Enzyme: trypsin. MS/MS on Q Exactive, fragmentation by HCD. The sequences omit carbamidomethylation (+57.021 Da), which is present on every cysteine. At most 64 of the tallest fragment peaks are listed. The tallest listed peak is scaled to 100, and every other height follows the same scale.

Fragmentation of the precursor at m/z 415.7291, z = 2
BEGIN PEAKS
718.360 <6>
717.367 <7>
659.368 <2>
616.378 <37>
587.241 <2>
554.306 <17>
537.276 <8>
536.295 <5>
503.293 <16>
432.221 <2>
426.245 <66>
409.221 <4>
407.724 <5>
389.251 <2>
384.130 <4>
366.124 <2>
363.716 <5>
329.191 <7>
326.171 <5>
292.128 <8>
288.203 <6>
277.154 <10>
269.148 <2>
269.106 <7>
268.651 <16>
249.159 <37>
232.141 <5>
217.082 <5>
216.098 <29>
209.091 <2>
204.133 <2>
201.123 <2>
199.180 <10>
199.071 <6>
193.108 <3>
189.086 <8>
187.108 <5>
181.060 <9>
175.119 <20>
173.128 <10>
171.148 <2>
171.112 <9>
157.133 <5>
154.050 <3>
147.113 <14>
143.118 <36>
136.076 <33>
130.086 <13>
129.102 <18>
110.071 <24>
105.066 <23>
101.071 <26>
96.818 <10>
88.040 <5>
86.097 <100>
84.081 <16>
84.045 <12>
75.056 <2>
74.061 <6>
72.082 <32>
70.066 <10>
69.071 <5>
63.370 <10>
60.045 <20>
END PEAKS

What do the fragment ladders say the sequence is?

The precursor has m/z 415.7291 and charge 2+, which gives a neutral mass of 829.444 Da.

Reading the y ions from the C-terminus, with water plus a proton (19.018) as the start:
y1 175.119: +156.101 = R
y3 329.191: +154.072 = a gap that could be G + P
y4 426.245: +97.054 = P
y5 554.306: +128.061 = Q
y6 717.367: +163.061 = Y
Gap from the last y ion to MH+: 113.08 = L/I

Result: LYQP[154.072]R, incomplete where a mass is shown. L is written for L/I.

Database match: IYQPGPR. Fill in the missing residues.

- GP: calculated 154.074, observed 154.072
Its calculated mass is 829.445 Da, and the precursor gives 829.444.

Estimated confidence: 0.98
Peaks accounted for: 70.066 (P immonium), 84.045 (Q-NH3 immonium), 86.097 (L/I immonium), 101.071 (Q immonium), 136.076 (Y immonium), 175.119 (y1+), 249.159 (a2+), 277.154 (b2+), 329.191 (y3+), 409.221 (y4-NH3+), 426.245 (y4+), 537.276 (y5-NH3+), 554.306 (y5+), 717.367 (y6+)